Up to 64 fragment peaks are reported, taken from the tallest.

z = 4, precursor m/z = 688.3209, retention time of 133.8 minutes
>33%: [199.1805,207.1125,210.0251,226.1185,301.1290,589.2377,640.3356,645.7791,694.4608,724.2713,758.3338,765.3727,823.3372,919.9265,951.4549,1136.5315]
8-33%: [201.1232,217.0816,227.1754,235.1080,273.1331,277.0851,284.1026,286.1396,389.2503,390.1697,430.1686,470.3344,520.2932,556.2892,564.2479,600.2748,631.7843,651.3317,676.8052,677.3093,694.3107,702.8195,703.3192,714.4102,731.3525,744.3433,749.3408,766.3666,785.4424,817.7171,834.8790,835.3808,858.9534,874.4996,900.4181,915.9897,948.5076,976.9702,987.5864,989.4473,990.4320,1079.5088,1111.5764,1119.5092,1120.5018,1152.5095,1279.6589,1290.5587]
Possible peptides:
1. YHESGREGTC[+57.0215]LPQVGQWNMMNKK	confident
Modifications: carbamidomethylation on C10; Chemical formula: C116H180N36O36S3; Theoretical neutral mass: 2749.2523 Da; Backbone bonds with an ion: 13 of 22
Identified fragments:
273.1331  a2
301.1290  b2
389.2503  y3
430.1686  b3
520.2932  y4
589.2377  b10²⁺
645.7791  b11²⁺
651.3317  y5
694.3107  b12²⁺
758.3338  b13²⁺
765.3727  y6
900.4181  b16²⁺
951.4549  y7
1079.5088  y8
1119.5092  y9-NH3
1136.5315  y9
1290.5587  b11

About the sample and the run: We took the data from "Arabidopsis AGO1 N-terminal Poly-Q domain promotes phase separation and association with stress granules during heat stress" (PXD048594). The sample material stems from Arabidopsis thaliana. Recorded for this sample: material: seedlings, GFP immunoprecipitate. Cleaved with trypsin. Mass spectrometer: Q Exactive Plus.